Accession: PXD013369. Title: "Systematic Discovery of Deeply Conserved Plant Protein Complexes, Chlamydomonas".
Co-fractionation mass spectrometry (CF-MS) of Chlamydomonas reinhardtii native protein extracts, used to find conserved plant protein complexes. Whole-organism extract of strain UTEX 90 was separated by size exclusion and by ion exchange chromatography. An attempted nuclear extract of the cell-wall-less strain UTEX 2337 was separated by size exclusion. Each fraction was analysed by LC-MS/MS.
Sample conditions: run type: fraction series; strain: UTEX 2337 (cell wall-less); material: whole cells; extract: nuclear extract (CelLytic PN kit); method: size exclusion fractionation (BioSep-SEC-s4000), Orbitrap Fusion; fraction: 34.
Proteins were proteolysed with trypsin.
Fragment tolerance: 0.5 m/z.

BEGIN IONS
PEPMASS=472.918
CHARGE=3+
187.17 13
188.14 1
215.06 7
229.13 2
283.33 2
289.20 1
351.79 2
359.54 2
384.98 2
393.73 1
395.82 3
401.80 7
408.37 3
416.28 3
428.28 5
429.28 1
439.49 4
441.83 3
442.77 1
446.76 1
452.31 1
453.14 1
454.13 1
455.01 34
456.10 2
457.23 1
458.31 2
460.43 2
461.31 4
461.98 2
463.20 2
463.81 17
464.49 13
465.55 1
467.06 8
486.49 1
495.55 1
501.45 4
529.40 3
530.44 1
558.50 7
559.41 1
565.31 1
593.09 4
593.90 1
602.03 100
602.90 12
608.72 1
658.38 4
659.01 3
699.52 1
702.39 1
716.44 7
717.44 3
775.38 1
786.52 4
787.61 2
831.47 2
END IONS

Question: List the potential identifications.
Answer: TLSNWIHHPVGR
Conf.: 0.99

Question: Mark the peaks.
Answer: a(2) at 187.17 | y(6)++ at 351.79 | y(7)++ at 408.37 | b(4) at 416.28 | y(4) at 428.28 | y(4) isotope at 429.28 | p-H2O+++ at 467.06 | y(8)++ at 501.45 | y(9)++ at 558.50 | y(10)++ at 602.03 | y(11)++ at 658.38

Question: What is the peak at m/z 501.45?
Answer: Identity of m/z 501.45: y(8)++ - the last 8 residues (WIHHPVGR), charge 2+.

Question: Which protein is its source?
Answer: Uncharacterized protein (CHLRE_13g576200v5, A0A2K3D005), residues 446 to 457.